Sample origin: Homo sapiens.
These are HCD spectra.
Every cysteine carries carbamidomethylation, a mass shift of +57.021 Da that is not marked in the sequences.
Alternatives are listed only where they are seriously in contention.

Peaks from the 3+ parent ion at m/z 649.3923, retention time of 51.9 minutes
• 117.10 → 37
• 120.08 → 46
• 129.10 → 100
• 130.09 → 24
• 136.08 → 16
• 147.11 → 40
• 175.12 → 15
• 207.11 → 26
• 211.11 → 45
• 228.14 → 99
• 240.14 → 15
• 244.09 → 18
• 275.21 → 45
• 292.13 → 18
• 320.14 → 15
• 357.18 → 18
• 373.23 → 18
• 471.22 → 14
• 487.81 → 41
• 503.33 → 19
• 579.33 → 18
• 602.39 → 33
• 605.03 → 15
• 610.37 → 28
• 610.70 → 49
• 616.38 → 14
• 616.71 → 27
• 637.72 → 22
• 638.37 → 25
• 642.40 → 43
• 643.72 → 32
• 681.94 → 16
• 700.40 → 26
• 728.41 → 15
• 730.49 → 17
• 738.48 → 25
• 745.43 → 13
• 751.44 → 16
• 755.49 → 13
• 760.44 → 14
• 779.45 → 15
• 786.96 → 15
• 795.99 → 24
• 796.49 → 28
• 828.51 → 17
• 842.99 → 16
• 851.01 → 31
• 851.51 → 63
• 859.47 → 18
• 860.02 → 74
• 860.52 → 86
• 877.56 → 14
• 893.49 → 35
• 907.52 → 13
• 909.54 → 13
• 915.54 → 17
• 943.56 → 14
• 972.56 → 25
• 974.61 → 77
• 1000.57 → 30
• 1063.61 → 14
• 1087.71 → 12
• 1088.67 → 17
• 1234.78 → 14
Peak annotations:
ion	m/z
y1 +K	147.11
y2 +K	275.21
y4 +VE	503.33
y5 +V	602.39
y6 +K	730.49
y7 +F	877.56
y8 +P	974.61
y8++	487.81
y9 +L	1087.71
y10 +F	1234.78
y11++ +K	681.94
y12++ +I	738.48
y13++ +D	795.99
y14++ +Q	860.02
b2 +VQ	228.14
b4 +QD	471.22
b7 +IKF	859.47
b8 +L	972.56
y1-H2O	129.10
y1-NH3	130.09
y7-NH3	860.52
y14-H2O++	851.01
y14-NH3++	851.51
y15-NH3++	915.54
b2-NH3	211.11
precursor-NH3+++	643.72
QD internal	244.09
QDI internal	357.18
PFK internal	373.23
PFKVVE internal	700.40
Imm-F	120.08
y13++ isotope	796.49
Best match: VQQDIKFLPFKVVEKK
Confidence in the match: secure
PTMs: none | Calculated mass: 1945.1401 Da | Error: +7.7 ppm | Backbone bonds with an ion: 13 of 15 | Species: Homo sapiens | Neutral mass: 1945.155 Da | Order not fixed by the main ion series: V1-Q2, V13-E14